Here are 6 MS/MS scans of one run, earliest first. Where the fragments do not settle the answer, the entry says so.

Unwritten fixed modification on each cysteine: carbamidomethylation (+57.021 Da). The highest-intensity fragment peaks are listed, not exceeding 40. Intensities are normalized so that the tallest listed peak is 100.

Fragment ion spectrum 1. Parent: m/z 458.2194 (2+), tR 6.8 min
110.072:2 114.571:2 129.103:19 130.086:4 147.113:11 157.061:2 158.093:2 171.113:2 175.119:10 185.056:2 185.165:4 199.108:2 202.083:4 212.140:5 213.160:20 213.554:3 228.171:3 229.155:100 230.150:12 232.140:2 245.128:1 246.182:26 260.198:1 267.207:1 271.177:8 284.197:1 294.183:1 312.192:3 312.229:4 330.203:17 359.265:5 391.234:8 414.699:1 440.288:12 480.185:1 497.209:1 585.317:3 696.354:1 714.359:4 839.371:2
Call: SNEGHPFK, fairly high, 90%
Share of listed intensity explained: 19%
Cleavages seen: 5 of 7
Labelled peaks: 110.07 -> H immonium, 129.10 -> y(1)-H2O, 130.09 -> y(1)-NH3, 147.11 -> y(1), 185.06 -> b(2)-NH3, 202.08 -> b(2), 294.18 -> y(2), 391.23 -> y(3), 585.32 -> y(5), 696.35 -> y(6)-H2O, 714.36 -> y(6)

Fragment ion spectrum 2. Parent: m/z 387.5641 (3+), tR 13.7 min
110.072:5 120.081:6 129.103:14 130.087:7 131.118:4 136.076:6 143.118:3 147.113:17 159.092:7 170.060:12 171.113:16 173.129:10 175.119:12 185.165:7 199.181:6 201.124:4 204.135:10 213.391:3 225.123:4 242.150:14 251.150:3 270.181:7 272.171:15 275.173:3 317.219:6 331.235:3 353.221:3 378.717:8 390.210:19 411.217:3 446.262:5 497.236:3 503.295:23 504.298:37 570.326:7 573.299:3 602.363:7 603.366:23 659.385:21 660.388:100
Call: ILIAHDIHTK, low, 60%
Labelled peaks: 110.07 -> H immonium, 129.10 -> y(1)-H2O, 130.09 -> y(1)-NH3, 147.11 -> y(1), 199.18 -> a(2), 411.22 -> y(7)++

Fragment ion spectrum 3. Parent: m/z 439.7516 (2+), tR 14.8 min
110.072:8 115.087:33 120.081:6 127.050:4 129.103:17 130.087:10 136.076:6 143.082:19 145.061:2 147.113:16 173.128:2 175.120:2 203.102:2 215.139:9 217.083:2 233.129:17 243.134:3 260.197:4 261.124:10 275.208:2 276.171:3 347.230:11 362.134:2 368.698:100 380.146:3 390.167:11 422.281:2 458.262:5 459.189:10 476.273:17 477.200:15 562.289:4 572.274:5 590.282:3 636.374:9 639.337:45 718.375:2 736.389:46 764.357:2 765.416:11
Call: IEDVFKK, fairly high, 85%
Share of listed intensity explained: 18%
Cleavages seen: 5 of 6
Labelled peaks: 120.08 -> F immonium, 129.10 -> y(1)-H2O, 130.09 -> y(1)-NH3, 147.11 -> y(1), 215.14 -> a(2), 243.13 -> b(2), 275.21 -> y(2), 422.28 -> y(3), 636.37 -> y(5), 765.42 -> y(6)

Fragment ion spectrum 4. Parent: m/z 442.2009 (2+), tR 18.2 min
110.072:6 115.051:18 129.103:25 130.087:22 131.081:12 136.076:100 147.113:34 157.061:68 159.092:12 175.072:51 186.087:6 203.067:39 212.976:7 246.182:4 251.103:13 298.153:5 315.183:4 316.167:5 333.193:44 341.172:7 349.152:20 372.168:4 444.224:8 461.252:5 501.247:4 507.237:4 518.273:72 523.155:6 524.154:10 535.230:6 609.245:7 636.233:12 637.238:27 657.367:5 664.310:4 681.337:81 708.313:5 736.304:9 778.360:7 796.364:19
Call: SDYGQWK, high, 99%
Share of listed intensity explained: 73%
Cleavages seen: 6 of 6
Labelled peaks: 129.10 -> y(1)-H2O, 130.09 -> y(1)-NH3, 136.08 -> Y immonium, 147.11 -> y(1), 159.09 -> W immonium, 175.07 -> a(2), 186.09 -> int GQ, 203.07 -> b(2), 315.18 -> y(2)-H2O, 316.17 -> y(2)-NH3, 333.19 -> y(2), 341.17 -> y(5)++, 349.15 -> int YGQ, 372.17 -> int GQW, 444.22 -> y(3)-NH3, 461.25 -> y(3), 501.25 -> y(4)-NH3, 518.27 -> y(4), 535.23 -> int YGQW, 664.31 -> y(5)-NH3, 681.34 -> y(5), 778.36 -> y(6)-H2O, 796.36 -> y(6)

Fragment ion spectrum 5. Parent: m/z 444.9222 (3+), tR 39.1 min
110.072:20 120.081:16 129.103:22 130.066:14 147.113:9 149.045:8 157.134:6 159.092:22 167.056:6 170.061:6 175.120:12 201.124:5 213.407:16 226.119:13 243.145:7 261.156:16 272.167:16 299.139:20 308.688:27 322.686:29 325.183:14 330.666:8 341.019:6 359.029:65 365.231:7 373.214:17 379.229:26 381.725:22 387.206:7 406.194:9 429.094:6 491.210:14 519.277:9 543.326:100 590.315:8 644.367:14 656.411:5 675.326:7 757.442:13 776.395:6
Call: HKPQWLPSALR, fairly high, 90%
Share of listed intensity explained: 29%
Cleavages seen: 3 of 10
Labelled peaks: 110.07 -> H immonium, 159.09 -> W immonium, 175.12 -> y(1), 272.17 -> y(5)++, 330.67 -> b(5)-NH3++, 387.21 -> b(6)-NH3++, 543.33 -> y(5), 656.41 -> y(6)

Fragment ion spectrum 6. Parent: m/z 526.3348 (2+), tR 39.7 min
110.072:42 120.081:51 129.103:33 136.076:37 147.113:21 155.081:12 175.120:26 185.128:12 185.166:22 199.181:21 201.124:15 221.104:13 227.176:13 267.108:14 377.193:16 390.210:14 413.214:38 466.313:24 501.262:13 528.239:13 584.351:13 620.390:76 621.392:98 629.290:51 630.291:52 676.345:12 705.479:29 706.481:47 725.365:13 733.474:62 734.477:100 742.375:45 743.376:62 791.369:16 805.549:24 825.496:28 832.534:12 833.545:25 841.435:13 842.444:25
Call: LLAAVVVNPR, fairly high, 90%
Share of listed intensity explained: 8%
Cleavages seen: 3 of 9
Labelled peaks: 175.12 -> y(1), 199.18 -> a(2), 227.18 -> b(2), 584.35 -> y(5), 825.50 -> y(8)
Likely co-fragmented peptide: VRPIPGLVLTDHEK, 3+, precursor 525.31. Ions: 147.11 -> y(1), 413.21 -> y(3), 466.31 -> b(4), 528.24 -> y(4), 620.39 -> b(6), 629.29 -> y(5), 733.47 -> b(7), 742.38 -> y(6), 841.44 -> y(7)

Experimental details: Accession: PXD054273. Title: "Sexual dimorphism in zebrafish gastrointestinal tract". The sample analysed here came from Danio rerio. Recorded for this sample: material: gastrointestinal tract. Proteins were subjected to digestion with trypsin. Fragmentation: HCD; instrument: Q Exactive HF.